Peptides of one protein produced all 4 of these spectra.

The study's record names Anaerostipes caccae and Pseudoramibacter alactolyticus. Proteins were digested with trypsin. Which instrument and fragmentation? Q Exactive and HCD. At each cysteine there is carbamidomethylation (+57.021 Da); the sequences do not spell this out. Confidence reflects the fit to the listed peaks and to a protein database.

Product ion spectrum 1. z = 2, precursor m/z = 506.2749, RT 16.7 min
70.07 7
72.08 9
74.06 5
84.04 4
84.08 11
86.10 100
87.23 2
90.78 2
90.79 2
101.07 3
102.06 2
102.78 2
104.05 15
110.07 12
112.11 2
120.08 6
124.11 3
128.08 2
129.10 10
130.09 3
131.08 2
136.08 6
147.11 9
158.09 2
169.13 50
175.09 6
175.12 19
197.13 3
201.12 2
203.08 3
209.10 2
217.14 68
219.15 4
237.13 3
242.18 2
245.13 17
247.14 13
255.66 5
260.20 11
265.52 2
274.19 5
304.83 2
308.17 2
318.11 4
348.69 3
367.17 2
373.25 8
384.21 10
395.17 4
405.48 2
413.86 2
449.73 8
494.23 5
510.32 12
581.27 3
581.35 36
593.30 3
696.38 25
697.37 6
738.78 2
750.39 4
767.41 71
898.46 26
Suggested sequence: IMADAHVVR
Conf.: near certain, 99%
Annotation: 86.10 is imm L/I; 767.41 is y7; 217.14 is a2; 581.35 is y5; 898.46 is y8; 696.38 is y6; 175.12 is y1; 245.13 is b2; 104.05 is imm M; 110.07 is imm H; 510.32 is y4; 384.21 is y7(2+); 72.08 is imm V; 373.25 is y3; 449.73 is y8(2+); 175.09 is internal-MA-28; 255.66 is y4(2+); 274.19 is y2; 395.17 is internal-ADAH; 318.11 is internal-MAD; 750.39 is y7-17; 348.69 is y6(2+); 203.08 is internal-MA; 237.13 is internal-HV; 158.09 is y1-17; 209.10 is internal-AH; 308.17 is internal-AHV

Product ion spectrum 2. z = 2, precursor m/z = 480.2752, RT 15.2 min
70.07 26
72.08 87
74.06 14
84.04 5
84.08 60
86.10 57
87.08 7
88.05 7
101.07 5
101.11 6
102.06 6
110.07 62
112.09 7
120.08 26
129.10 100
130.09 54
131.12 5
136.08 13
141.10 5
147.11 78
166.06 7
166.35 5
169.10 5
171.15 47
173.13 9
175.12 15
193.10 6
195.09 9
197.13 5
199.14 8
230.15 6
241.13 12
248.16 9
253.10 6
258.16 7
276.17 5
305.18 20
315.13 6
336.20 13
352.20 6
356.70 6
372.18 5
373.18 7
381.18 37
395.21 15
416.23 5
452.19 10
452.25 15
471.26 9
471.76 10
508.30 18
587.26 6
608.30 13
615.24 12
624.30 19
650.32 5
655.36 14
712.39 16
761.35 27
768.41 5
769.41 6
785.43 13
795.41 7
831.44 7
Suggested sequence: TRHIFGTK
Conf.: near certain, 99%
Annotation: 129.10 is y1-18; 147.11 is y1; 110.07 is imm H; 84.08 is imm K-17; 86.10 is imm L/I; 130.09 is y1-17; 120.08 is imm F; 305.18 is y3; 508.30 is b4; 712.39 is b6; 395.21 is b3; 452.25 is y4; 655.36 is b5; 74.06 is a1; 241.13 is b2-17; 471.76 is prec-17(2+); 248.16 is y2; 471.26 is prec-18(2+); 258.16 is b2; 112.09 is imm R-17; 356.70 is b6(2+); 230.15 is y2-18; 101.11 is imm K

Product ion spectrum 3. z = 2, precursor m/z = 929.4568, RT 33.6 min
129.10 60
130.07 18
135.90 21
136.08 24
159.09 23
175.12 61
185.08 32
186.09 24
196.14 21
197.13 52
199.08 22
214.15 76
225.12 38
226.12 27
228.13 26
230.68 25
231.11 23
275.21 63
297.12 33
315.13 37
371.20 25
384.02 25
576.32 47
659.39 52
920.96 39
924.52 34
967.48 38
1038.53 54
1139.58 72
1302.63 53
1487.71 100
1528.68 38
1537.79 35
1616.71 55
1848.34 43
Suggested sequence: QIEGQYTADYLWDKK
Conf.: near certain, 99%
Annotation: 1487.71 is y12; 214.15 is a2; 1139.58 is y9; 275.21 is y2; 129.10 is y1-18; 1038.53 is y8; 1302.63 is y10; 576.32 is y4; 920.96 is prec-17(2+); 967.48 is y7; 225.12 is b2-17; 315.13 is internal-EGQ; 297.12 is internal-EGQ-18; 371.20 is b3; 186.09 is internal-GQ; 136.08 is imm Y; 159.09 is imm W

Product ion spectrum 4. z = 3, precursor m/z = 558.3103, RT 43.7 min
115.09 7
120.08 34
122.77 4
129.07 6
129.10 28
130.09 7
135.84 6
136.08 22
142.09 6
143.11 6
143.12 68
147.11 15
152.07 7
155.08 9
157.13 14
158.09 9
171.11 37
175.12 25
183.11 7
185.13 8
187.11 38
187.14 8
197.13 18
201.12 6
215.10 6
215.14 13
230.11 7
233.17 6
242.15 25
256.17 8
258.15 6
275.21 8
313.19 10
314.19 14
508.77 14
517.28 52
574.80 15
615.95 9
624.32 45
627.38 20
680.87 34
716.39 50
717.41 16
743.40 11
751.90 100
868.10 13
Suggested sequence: GIAAIVDQQFEIGRR
Conf.: near certain, 99%
Annotation: 751.90 is y13(2+); 143.12 is a2; 517.28 is y8(2+); 716.39 is y12(2+); 624.32 is y10(2+); 187.11 is internal-VD-28; 171.11 is b2; 680.87 is y11(2+); 120.08 is imm F; 242.15 is b3; 175.12 is y1; 574.80 is y9(2+); 314.19 is y2-17; 508.77 is y8-17(2+); 157.13 is internal-IA-28; 743.40 is y13-17(2+); 313.19 is b4; 158.09 is y1-17; 256.17 is internal-IAA; 185.13 is internal-IA; 215.10 is internal-VD

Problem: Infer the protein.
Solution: fructose-bisphosphate aldolase (HMP0721_2278, E6MJU3, Pseudoramibacter alactolyticus).

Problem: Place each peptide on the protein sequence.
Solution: QIEGQYTADYLWDKK (81-95), TRHIFGTK (132-139), GIAAIVDQQFEIGRR (151-165), IMADAHVVR (226-234).

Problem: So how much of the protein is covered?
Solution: Coverage: 47 of 294 residues, 16%.